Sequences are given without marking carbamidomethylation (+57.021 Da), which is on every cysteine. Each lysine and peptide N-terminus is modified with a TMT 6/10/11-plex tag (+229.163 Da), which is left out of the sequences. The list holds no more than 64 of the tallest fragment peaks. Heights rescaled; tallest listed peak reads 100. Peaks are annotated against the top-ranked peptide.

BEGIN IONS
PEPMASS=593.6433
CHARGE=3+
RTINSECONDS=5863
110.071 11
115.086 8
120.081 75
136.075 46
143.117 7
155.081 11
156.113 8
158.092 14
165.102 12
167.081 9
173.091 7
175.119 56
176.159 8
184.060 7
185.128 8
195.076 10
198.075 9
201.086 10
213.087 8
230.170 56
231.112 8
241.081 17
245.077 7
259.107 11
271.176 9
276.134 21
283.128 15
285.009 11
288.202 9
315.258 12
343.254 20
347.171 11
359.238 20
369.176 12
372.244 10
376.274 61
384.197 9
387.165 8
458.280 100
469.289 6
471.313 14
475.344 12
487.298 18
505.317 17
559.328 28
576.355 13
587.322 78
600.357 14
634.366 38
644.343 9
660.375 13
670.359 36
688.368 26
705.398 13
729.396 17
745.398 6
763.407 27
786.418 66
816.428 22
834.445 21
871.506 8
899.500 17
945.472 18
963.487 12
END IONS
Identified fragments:
b2	458.280
b3	587.322
immonium F	120.081
y1	175.119
tag ion	230.170
y5	634.366
b4-H2O	670.359
a3	559.328
y6	763.407
b4	688.368
b5	816.428
FQ internal	276.134
y7	834.445
b1	343.254
y3	359.238
y4	487.298
b6	945.472
y1-NH3	158.092
a4	660.375
y8	963.487
a1	315.258
FQA internal	347.171
EA internal	201.086
y2-NH3	271.176
y2	288.202
AL internal	185.128
EA-CO internal	173.091
DE internal	245.077
y4-H2O	469.289
y6-H2O	745.398
Sequences that fit:
1) LDETQEAEFQALR	very high, 99%
Mods: only the fixed ones; Monoisotopic mass: 1777.9049 Da; Precursor error: +1.8 ppm; Intensity explained: 60%; Protein match: Isoform 2 of Serine/threonine-protein kinase TAO2 (TAOK2, Q9UL54-2); Protein positions: 818-830; Organism: Homo sapiens; Neutral mass: 1777.908 Da

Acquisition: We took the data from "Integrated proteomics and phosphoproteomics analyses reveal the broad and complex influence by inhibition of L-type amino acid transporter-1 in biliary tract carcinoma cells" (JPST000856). The specimen is from Homo sapiens. Recorded for this sample: strain: KKU-100; material: biliary tract cancer cells; extract: whole proteome. The protease used was trypsin. MS instrument: Q Exactive.